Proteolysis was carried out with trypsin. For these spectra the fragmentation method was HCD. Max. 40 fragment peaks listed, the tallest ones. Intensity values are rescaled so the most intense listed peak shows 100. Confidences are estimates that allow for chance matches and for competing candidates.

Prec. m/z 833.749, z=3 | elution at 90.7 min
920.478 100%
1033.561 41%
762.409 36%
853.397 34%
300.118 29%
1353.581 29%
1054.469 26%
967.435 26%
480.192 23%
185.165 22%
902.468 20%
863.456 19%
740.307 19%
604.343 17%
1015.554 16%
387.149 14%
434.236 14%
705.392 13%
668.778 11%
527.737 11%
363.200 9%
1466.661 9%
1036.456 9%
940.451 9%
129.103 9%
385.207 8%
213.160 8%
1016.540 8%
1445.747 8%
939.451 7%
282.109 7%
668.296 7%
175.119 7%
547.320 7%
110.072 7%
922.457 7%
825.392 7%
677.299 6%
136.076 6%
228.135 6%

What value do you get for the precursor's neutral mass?
It is 2498.225 Da, since (m/z − 1.00728) × 3 gives that value.

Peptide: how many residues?
Peptide length = 24 residues.

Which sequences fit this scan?
HNNNPYLNSPSDILGTGTGIASTR (99%)

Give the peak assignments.
imm. H (110.072); imm. Y (136.076); y1 (175.119); internal LN (228.135); internal PSD-H2O (282.109); internal PSD (300.118); y3 (363.200); internal SPSD (387.149); y4 (434.236); b4 (480.192); b9++ (527.737); y5 (547.320); y6 (604.343); b12-H2O++ (668.296); b12-NH3++ (668.778); b12++ (677.299); y7 (705.392); b6 (740.307); y8 (762.409); b7 (853.397); y9 (863.456); y10-H2O (902.468); y10 (920.478); b18-H2O++ (939.451); b8 (967.435); y11-H2O (1015.554); y11-NH3 (1016.540); y11 (1033.561); b9-H2O (1036.456); b9 (1054.469); b12 (1353.581); y15 (1445.747); b13 (1466.661)

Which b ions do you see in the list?
b4, b6, b7, b8, b9, b12 and b13.

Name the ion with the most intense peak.
m/z 920.478 is assigned as y10, that is, the last 10 residues (GTGTGIASTR), charge 1+.

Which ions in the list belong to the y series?
y1, y3, y4, y5, y6, y7, y8, y9, y10, y11 and y15.

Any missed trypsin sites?
Zero.